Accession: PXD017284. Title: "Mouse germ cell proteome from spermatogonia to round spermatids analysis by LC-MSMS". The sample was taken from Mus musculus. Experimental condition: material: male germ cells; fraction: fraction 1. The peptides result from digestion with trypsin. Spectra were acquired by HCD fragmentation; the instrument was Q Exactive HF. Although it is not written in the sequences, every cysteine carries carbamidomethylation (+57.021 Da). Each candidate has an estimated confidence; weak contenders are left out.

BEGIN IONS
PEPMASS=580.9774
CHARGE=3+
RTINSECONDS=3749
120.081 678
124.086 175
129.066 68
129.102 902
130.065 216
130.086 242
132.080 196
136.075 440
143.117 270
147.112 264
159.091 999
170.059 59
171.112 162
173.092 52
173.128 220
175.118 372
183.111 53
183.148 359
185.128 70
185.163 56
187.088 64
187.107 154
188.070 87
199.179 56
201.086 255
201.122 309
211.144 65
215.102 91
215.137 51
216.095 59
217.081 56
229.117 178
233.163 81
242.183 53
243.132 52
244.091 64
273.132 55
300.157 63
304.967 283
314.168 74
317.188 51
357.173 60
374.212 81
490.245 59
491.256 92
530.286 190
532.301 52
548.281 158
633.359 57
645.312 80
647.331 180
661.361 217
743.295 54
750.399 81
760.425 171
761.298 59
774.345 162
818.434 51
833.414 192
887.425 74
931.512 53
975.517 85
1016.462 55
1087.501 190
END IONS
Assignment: IKEAIVAEIEDFHAR
Estimated confidence: very high
Also possible: nothing close
Monoisotopic mass: 1739.9206 Da; Share of listed intensity explained: 18%; Bond coverage: 8 of 14; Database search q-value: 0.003; Organism: Mus musculus; Observed mass: 1739.910 Da; Residues whose order the peaks leave open: I1-K2, E3-V6, F12-A14
Fragment matches: imm(F) (120.081) | y1 (175.118) | y4 (530.286) | y9 (1087.501) | y6 (774.345) | y5 (645.312) | y7 (887.425) | y8 (1016.462) | b2 (242.183)